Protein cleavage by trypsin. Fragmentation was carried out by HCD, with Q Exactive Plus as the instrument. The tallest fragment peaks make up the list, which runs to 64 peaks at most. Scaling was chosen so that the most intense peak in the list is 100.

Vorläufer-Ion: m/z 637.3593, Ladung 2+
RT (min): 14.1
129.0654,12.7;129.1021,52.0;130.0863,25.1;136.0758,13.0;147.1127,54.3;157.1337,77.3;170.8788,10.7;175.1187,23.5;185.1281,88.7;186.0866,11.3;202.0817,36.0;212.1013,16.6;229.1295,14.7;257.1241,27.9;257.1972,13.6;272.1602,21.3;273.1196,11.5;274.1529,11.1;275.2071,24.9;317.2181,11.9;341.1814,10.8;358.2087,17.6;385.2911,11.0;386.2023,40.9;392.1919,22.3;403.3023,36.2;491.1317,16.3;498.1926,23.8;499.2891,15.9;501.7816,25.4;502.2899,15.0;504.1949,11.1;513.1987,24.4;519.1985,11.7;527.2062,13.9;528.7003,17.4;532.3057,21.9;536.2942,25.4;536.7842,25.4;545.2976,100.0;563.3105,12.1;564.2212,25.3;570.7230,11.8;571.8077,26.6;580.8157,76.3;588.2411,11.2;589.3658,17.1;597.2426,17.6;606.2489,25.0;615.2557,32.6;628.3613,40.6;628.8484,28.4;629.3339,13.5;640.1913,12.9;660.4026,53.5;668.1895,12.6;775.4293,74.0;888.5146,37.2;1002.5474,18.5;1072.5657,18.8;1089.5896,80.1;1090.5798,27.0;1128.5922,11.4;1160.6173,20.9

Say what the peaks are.
147.1127 (y1), 275.2071 (y2), 403.3023 (y3), 589.3658 (y5), 660.4026 (y6), 775.4293 (y7), 888.5146 (y8), 1002.5474 (y9), 501.7816 (y9^2+), 1089.5896 (y10), 545.2976 (y10^2+), 1160.6173 (y11), 580.8157 (y11^2+), 185.1281 (b2), 272.1602 (b3), 386.2023 (b4), 499.2891 (b5), 129.1021 (y1-H2O), 130.0863 (y1-NH3), 257.1972 (y2-H2O), 385.2911 (y3-H2O), 1072.5657 (y10-NH3), 536.2942 (y10-H2O^2+), 536.7842 (y10-NH3^2+), 571.8077 (y11-H2O^2+), 157.1337 (a2), 358.2087 (a4), 628.8484 (p-NH3^2+), 202.0817 (int SN), 273.1196 (int ASN)

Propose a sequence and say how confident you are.
IASNLDAADKKK
ID confidence: 99%

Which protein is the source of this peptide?
Uncharacterized protein (AXG93_3506s1130, A0A176VKF2), residues 564 to 575.